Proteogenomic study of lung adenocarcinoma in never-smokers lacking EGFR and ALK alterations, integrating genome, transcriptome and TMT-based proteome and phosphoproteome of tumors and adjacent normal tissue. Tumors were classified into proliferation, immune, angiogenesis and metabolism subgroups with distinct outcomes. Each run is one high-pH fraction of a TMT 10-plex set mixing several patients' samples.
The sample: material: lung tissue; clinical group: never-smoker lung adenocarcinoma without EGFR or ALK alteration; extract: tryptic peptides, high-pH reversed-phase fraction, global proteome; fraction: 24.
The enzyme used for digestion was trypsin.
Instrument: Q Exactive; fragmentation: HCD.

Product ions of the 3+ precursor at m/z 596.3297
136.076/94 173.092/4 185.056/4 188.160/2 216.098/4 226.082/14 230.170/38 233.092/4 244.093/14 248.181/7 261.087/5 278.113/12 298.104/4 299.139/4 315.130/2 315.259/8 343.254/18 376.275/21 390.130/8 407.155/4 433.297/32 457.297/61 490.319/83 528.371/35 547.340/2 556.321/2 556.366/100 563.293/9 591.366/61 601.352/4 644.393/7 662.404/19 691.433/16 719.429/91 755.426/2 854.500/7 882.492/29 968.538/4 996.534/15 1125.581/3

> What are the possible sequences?
(+229.16)-INVYYNEATGGK(+229.16), 0.99

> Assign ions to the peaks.
| m/z | ion |
|---|---|
| 136.076 | imm(Y) |
| 173.092 | int. AT |
| 216.098 | int. TGG |
| 226.082 | int. NE-H2O |
| 230.170 | whole tag |
| 244.093 | int. NE |
| 278.113 | int. YN |
| 315.130 | int. NEA |
| 315.259 | a1 |
| 343.254 | b1 |
| 376.275 | y1 |
| 407.155 | int. YNE |
| 433.297 | y2 |
| 457.297 | b2 |
| 490.319 | y3 |
| 528.371 | a3 |
| 556.366 | b3 |
| 591.366 | y4 |
| 644.393 | y5-H2O |
| 662.404 | y5 |
| 691.433 | a4 |
| 719.429 | b4 |
| 854.500 | a5 |
| 882.492 | b5 |
| 968.538 | a6 |
| 996.534 | b6 |
| 1125.581 | b7 |

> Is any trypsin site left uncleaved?
No, none.